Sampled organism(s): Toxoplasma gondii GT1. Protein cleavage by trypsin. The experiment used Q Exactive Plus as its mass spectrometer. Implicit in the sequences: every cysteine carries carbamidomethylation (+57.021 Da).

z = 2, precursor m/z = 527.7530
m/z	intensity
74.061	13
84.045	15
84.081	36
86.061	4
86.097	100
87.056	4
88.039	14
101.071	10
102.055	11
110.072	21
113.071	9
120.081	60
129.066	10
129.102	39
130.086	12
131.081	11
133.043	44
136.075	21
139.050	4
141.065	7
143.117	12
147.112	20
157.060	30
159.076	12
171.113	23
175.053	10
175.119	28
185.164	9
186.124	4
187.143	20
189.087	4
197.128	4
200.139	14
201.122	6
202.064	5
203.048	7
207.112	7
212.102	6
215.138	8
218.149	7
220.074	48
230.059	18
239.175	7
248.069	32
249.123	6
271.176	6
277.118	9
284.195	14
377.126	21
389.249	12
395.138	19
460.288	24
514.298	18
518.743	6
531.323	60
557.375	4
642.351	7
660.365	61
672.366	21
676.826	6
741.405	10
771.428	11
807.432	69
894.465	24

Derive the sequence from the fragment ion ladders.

The neutral mass calculated from the precursor m/z 527.7530 and charge 2+ is 1053.491 Da.

y-ion series, C-terminus onward, starting at 19.018 (water plus a proton):
y1 175.119: +156.101 = R
y3 389.249: +214.130 = a mass that would fit L/I + T
y4 460.288: +71.039 = A
y5 531.323: +71.035 = A
y6 660.365: +129.042 = E
y7 807.432: +147.067 = F
y8 894.465: +87.033 = S
Taking the last y ion from MH+ leaves 160.03 = C(+57.02)

Reading from the N-terminal end, the b series starts at a proton (1.007):
b2 248.069: +247.062 = a mass that would fit C(+57.02) + S
b3 395.138: +147.069 = F

Combined: CSFEAA<gap 214.130>R. These steps give only the mass of each gap.

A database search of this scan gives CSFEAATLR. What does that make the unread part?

TL weighs 214.132, for the gap of 214.130.
The peptide's calculated mass is 1053.491 Da.

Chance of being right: 99%
Explained peaks: immonium T (74.06), immonium E-H2O (84.05), immonium L/I (86.10), immonium E (102.06), immonium F (120.08), a1 (133.04), y1 (175.12), internal-TL-CO (187.14), internal-TL-H2O (197.13), internal-TL (215.14), a2 (220.07), b2-H2O (230.06), b2 (248.07), internal-FE-CO (249.12), y2-NH3 (271.18), internal-FE (277.12), b3-H2O (377.13), y3 (389.25), b3 (395.14), y4 (460.29), y5-NH3 (514.30), precursor-H2O^2+ (518.74), y5 (531.32), y6-H2O (642.35), y6 (660.37), y7 (807.43), y8 (894.47)